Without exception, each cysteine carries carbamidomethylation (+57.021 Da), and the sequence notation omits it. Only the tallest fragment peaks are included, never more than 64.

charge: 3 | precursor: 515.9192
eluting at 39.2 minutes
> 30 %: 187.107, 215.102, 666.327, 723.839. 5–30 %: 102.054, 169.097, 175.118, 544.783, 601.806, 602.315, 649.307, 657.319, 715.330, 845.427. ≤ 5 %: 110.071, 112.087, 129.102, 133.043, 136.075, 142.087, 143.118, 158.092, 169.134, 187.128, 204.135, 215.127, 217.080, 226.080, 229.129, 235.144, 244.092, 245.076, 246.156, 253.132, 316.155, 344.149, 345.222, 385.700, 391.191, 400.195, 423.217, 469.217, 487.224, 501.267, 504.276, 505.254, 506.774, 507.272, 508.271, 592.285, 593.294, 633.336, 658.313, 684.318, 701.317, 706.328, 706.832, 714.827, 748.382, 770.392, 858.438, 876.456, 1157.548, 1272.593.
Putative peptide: VDENSRPVGSCVAR (secure, 99%)
Mods: only the fixed ones | Backbone bonds with an ion: 13 of 13 | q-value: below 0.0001 | Measured neutral mass: 1544.736 Da | Order not fixed by the main ion series: none
Identified fragments:
m/z 175.118: y1
m/z 246.156: y2
m/z 345.222: y3
m/z 505.254: y4
m/z 253.132: y4(2+)
m/z 592.285: y5
m/z 649.307: y6
m/z 748.382: y7
m/z 845.427: y8
m/z 423.217: y8(2+)
m/z 501.267: y9(2+)
m/z 544.783: y10(2+)
m/z 601.806: y11(2+)
m/z 666.327: y12(2+)
m/z 723.839: y13(2+)
m/z 215.102: b2
m/z 701.317: b6
m/z 158.092: y1-17
m/z 229.129: y2-17
m/z 593.294: y11-17(2+)
m/z 657.319: y12-18(2+)
m/z 714.827: y13-18(2+)
m/z 715.330: y13-17(2+)
m/z 469.217: b9-17(2+)
m/z 187.107: a2
m/z 217.080: internal DE-28
m/z 226.080: internal EN-18
m/z 244.092: internal EN
m/z 245.076: internal DE
m/z 487.224: internal ENSR
m/z 102.054: immonium E
m/z 112.087: immonium R-17
m/z 133.043: immonium C(cam)

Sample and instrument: Digestion enzyme: trypsin. Mass spectrometer: Orbitrap Exploris 480. Fragmentation method: HCD.